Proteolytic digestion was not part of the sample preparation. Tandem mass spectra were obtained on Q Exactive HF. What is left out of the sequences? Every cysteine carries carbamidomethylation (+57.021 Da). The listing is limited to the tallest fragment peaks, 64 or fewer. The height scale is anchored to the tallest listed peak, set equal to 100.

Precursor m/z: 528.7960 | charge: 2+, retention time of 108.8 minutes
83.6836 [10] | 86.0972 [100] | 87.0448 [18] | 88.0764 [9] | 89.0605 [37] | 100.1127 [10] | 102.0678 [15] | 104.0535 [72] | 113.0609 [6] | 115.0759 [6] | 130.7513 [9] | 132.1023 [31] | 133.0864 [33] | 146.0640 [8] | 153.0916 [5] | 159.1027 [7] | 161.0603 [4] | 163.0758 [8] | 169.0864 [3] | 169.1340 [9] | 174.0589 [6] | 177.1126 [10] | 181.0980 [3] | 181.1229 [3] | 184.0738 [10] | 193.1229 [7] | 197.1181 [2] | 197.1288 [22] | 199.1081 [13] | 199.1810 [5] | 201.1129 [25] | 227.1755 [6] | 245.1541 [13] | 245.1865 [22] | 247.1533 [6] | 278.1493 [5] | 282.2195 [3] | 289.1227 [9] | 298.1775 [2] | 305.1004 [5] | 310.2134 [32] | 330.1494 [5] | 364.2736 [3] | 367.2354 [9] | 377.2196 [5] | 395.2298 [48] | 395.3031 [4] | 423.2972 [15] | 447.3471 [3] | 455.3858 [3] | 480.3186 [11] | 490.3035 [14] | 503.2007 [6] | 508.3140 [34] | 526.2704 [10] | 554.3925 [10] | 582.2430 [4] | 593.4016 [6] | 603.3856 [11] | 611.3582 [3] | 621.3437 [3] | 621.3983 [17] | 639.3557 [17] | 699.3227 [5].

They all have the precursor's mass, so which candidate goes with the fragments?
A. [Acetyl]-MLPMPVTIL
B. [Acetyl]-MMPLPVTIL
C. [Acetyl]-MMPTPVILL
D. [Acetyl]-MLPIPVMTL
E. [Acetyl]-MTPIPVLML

C. Matched b and y ion counts: 3 for A, 4 for B, 7 for C, 2 for D and 2 for E.

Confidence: 99%
Identified fragments:
132.1023,y1+ +L
245.1865,y2+ +L
554.3925,y5+ +PVI
174.0589,b1+ +[Acetyl]-M
305.1004,b2+ +M
503.2007,b4+ +PT
699.3227,b6+ +PV
227.1755,y2-H2O+
582.2430,b5-H2O+
146.0640,a1+
298.1775,TPV internal
310.2134,PVI internal
330.1494,MPT internal
395.2298,PTPV internal
423.2972,PVIL internal
508.3140,PTPVI internal
621.3983,PTPVIL internal
86.0972,imm. L/I
104.0535,imm. M